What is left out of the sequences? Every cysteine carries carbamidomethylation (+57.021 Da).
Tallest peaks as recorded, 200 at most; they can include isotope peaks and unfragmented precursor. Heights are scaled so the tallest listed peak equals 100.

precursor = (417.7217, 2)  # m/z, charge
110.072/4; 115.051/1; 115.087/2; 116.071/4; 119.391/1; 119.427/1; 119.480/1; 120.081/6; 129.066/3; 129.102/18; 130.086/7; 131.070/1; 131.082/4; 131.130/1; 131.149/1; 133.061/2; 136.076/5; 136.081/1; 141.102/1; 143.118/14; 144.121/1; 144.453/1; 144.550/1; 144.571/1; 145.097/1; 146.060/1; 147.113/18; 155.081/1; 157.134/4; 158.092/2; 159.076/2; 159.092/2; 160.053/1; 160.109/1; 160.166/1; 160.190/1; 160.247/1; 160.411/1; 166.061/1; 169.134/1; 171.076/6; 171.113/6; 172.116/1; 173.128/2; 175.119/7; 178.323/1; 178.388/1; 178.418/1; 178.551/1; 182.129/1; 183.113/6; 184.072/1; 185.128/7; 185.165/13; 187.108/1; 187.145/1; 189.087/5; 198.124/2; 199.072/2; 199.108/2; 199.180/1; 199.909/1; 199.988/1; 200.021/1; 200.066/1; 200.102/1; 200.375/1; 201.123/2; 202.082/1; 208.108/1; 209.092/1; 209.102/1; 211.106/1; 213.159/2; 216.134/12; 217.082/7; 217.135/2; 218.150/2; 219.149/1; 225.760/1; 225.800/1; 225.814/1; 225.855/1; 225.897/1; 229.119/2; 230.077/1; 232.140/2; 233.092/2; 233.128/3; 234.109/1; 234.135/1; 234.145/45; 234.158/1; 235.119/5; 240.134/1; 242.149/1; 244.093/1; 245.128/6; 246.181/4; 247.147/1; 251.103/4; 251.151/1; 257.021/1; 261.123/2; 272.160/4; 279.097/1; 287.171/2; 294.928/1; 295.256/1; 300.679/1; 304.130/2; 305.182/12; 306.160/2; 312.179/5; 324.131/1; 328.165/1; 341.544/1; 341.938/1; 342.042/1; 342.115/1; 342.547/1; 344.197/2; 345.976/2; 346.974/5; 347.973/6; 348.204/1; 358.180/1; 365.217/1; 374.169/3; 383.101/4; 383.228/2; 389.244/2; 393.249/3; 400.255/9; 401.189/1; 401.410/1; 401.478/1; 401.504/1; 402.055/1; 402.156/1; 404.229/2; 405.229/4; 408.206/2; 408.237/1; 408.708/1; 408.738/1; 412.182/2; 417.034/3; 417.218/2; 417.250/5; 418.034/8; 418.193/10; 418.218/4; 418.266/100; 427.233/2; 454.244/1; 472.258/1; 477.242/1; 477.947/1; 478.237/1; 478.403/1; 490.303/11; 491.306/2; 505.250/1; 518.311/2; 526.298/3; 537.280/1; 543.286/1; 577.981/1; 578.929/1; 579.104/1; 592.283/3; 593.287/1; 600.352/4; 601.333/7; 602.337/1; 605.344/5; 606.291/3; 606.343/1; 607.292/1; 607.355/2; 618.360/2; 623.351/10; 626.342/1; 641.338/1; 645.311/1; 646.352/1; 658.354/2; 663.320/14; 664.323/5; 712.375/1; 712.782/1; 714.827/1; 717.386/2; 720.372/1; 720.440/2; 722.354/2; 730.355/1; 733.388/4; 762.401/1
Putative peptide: TDQPFVK
ID confidence: almost certain, 99%
Also possible: none
Modifications: none | Theoretical neutral mass: 833.4283 Da | Mass error: +0.6 ppm | Explained intensity: 15% | Taxon: Phaffia rhodozyma | Observed mass: 833.429 Da
Peak assignments: y1 +K at 147.113, y2 +V at 246.181, y3 +F at 393.249, y4 +P at 490.303, y5 +Q at 618.360, y6 +D at 733.388, b2 +TD at 217.082, y1-18 at 129.102, y1-17 at 130.086, y5-17 at 601.333, b2-18 at 199.072, a2 at 189.087, immonium F at 120.081, y4 isotope at 491.306, y5-17 isotope at 602.337

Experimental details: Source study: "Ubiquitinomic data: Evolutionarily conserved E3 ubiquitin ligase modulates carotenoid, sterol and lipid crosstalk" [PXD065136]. Organism of origin: Phaffia rhodozyma. Digestion protease: trypsin. How were the spectra acquired? On Q Exactive HF-X, using HCD.